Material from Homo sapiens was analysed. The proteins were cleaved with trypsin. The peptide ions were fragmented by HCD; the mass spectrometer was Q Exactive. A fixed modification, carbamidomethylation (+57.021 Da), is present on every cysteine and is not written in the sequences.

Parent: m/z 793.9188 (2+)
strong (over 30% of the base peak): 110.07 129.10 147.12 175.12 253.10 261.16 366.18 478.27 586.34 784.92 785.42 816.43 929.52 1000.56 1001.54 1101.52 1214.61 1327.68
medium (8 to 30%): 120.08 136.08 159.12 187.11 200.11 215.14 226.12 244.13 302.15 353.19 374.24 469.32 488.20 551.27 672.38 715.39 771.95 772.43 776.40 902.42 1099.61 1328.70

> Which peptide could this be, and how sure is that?
SVDADVALTEPNSLR [0.99]

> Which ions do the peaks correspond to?
1000.56 y9; 816.43 y7; 929.52 y8; 586.34 y5; 785.42 prec-NH3²⁺; 175.12 y1; 784.92 prec-H2O²⁺; 159.12 a2; 187.11 b2; 715.39 y6; 1099.61 y10; 488.20 b5

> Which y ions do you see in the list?
y1, y5, y6, y7, y8, y9 and y10.

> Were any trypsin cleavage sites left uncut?
The peptide contains none.